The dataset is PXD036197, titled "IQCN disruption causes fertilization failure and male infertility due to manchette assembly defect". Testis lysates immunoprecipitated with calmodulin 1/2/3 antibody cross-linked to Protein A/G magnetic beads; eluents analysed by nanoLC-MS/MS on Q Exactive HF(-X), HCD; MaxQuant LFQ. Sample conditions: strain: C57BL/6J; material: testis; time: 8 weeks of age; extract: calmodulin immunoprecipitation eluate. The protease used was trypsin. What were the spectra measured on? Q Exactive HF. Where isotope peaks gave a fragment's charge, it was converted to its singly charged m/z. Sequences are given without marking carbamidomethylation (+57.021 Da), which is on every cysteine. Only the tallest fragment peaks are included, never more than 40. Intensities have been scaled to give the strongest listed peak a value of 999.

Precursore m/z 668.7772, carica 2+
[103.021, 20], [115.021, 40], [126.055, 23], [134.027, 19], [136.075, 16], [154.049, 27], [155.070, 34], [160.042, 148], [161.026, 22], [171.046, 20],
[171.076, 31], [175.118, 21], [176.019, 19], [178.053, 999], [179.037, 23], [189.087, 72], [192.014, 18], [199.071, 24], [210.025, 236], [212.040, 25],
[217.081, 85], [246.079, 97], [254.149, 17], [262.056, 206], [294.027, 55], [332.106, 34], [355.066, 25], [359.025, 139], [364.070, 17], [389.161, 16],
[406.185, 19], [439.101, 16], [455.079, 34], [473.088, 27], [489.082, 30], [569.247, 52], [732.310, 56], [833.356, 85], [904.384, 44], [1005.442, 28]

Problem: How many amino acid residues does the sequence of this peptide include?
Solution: Residues: 11.

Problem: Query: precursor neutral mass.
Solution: 1335.540 Da, from (m/z − 1.00728) × 2.

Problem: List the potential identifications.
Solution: SEDTATYYCAR [99%]

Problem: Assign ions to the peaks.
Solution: 175.12 y1, 406.19 y3, 569.25 y4, 732.31 y5, 833.36 y6, 1005.44 y8, 217.08 b2, 332.11 b3, 389.16 y3-NH3, 199.07 b2-H2O, 189.09 a2, 136.08 immonium Y